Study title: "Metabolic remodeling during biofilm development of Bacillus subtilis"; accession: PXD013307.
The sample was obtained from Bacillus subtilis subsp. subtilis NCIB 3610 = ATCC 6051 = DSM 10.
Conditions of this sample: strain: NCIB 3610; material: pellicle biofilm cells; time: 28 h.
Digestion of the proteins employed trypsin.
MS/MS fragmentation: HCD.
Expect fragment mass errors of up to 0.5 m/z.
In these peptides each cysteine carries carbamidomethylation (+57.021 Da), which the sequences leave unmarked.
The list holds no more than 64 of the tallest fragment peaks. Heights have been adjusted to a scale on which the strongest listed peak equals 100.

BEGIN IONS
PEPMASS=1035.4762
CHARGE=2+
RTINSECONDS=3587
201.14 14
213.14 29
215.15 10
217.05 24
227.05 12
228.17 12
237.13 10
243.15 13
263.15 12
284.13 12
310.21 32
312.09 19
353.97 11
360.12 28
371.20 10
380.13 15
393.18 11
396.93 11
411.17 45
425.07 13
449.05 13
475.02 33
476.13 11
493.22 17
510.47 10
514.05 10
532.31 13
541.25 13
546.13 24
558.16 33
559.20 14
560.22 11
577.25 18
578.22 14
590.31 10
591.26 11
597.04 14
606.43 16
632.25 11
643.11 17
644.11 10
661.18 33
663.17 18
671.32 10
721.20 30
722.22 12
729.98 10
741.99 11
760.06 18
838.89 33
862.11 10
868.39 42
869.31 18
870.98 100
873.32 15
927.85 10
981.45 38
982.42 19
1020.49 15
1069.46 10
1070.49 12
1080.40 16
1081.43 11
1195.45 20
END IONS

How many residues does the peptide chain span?
Its length is 17 residues.

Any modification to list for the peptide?
Yes. Present: oxidation on M6.

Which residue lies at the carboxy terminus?
That is lysine (K).

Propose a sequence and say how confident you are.
1) ESIPDM[+15.9949]DADVLFYFTYK (0.99)

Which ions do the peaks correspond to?
310.21 (y2) | 411.17 (y3) | 558.16 (y4) | 721.20 (y5) | 868.39 (y6) | 981.45 (y7) | 1080.40 (y8) | 1195.45 (y9) | 870.98 (y14^2) | 217.05 (b2) | 393.18 (y3-18) | 312.09 (b3-18) | 671.32 (b6-18) | 661.18 (a6) | 541.25 (y4-17 or y8^2) | 559.20 (y4 isotope) | 722.22 (y5 isotope) | 869.31 (y6 isotope) | 982.42 (y7 isotope) | 1081.43 (y8 isotope)

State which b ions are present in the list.
b2.